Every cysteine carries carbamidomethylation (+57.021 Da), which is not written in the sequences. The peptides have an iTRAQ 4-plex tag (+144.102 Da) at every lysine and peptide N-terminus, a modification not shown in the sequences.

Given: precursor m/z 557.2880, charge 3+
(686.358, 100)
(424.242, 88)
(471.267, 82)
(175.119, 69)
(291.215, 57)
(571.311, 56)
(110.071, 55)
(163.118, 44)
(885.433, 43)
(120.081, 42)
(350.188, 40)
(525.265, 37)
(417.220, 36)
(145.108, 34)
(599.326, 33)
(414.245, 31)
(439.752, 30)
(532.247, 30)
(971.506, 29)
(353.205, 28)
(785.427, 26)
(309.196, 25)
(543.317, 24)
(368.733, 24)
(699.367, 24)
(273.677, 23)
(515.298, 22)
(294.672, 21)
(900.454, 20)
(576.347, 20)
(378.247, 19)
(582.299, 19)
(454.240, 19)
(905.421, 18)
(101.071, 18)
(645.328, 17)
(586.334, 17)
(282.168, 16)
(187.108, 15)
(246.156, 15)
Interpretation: HAAFQADVSQGPAAR
Match confidence: very strong
Theoretical neutral mass: 1668.8454 Da
Mass error: -1.9 ppm
Matched intensity: 66%
Backbone bonds with an ion: 13 of 14
Protein: (3R)-3-hydroxyacyl-CoA dehydrogenase (Hsd17b8, P50171)
Taxon: Mus musculus
Measured neutral mass: 1668.842 Da
Explained peaks: 101.071 is immonium Q, 110.071 is immonium H, 120.081 is immonium F, 145.108 is intact tag, 175.119 is y1, 187.108 is VS internal, 246.156 is y2, 282.168 is b1, 350.188 is b5^2+, 353.205 is b2, 414.245 is y4, 424.242 is b3, 454.240 is y5-NH3, 471.267 is y5, 543.317 is a4, 571.311 is b4, 582.299 is y6-NH3, 599.326 is y6, 686.358 is y7, 699.367 is b5, 785.427 is y8, 885.433 is b7, 900.454 is y9

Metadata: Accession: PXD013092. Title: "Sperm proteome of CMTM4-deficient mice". The analysed material came from Mus musculus. Conditions of this sample: material: sperm; itraq mix: Cmtm4 knockout and wild type. Cleaved with trypsin. Instrument for these spectra: Q Exactive.